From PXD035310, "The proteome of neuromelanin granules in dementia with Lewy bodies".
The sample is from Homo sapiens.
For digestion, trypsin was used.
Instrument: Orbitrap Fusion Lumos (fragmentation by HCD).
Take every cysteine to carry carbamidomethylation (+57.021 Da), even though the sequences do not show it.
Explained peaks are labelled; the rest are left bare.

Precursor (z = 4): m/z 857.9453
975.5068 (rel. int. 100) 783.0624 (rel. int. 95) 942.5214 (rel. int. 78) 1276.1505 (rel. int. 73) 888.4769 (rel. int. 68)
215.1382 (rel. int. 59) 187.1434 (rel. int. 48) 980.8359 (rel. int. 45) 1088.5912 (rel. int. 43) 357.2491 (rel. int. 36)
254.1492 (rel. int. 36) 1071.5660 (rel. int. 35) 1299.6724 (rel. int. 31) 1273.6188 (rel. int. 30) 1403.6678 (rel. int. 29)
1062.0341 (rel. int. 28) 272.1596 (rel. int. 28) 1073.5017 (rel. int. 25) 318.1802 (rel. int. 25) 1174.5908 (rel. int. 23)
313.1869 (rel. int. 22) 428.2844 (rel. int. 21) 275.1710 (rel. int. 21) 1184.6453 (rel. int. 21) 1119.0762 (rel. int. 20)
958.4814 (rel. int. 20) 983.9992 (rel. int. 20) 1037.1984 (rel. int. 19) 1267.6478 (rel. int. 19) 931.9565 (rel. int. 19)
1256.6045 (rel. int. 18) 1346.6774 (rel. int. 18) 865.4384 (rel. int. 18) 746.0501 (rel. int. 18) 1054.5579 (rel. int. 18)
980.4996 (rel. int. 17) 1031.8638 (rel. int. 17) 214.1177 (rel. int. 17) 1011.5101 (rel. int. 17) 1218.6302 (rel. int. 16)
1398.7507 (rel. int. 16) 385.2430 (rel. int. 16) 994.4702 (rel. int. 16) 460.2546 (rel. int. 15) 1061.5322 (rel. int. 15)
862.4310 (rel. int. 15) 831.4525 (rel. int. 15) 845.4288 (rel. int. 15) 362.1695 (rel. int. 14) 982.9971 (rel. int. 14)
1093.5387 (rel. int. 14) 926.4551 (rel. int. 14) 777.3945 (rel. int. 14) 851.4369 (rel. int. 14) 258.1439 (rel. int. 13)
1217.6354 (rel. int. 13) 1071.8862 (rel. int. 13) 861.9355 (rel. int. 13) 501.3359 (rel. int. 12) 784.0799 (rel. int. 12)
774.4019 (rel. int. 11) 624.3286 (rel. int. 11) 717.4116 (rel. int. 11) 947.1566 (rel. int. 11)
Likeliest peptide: no peptide assigned
Measured neutral mass: 3427.752 Da